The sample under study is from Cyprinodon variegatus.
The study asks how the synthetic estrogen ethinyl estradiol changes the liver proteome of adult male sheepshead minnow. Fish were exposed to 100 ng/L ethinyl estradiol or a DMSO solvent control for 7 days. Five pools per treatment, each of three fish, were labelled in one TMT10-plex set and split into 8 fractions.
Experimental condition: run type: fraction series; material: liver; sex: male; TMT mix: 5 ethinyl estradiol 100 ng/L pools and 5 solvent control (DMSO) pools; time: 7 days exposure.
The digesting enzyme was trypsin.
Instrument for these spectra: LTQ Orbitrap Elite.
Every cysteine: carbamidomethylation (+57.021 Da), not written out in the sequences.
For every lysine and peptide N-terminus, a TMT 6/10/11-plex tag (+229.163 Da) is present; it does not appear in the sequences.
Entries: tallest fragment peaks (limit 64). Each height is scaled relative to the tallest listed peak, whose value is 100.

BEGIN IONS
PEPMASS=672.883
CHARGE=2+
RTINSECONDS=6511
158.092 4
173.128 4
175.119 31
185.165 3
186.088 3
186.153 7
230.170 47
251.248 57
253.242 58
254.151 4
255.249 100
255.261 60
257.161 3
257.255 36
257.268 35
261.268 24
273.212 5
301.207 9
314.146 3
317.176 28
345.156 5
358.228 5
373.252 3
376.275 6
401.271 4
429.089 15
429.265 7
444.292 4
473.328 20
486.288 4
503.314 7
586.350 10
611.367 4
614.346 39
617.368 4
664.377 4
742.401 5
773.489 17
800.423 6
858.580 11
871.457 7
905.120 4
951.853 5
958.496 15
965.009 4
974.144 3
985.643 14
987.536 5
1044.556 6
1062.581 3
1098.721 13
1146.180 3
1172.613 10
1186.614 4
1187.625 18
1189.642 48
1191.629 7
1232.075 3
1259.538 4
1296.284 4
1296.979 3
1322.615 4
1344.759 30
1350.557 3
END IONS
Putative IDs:
1. AGAGQWASLVR (confident)
Mods: only the fixed ones; Molecular formula: C57[13C]4H98N17[15N]O16; Calculated mass: 1343.7513 Da; Share of listed intensity explained: 26%; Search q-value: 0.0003; From protein: Splicing factor 3B subunit 3 (A0A3Q2E046); Location: 857-867; Observed mass: 1343.751 Da
Ion assignments: 158.092 = y1-NH3; 175.119 = y1; 230.170 = cleaved tag; 257.161 = y2-NH3; 273.212 = a1; 301.207 = b1; 358.228 = b2; 401.271 = a3; 429.265 = b3; 486.288 = b4; 586.350 = a5; 614.346 = b5; 800.423 = b6; 871.457 = b7; 958.496 = b8; 987.536 = y9; 1044.556 = y10; 1344.759 = parent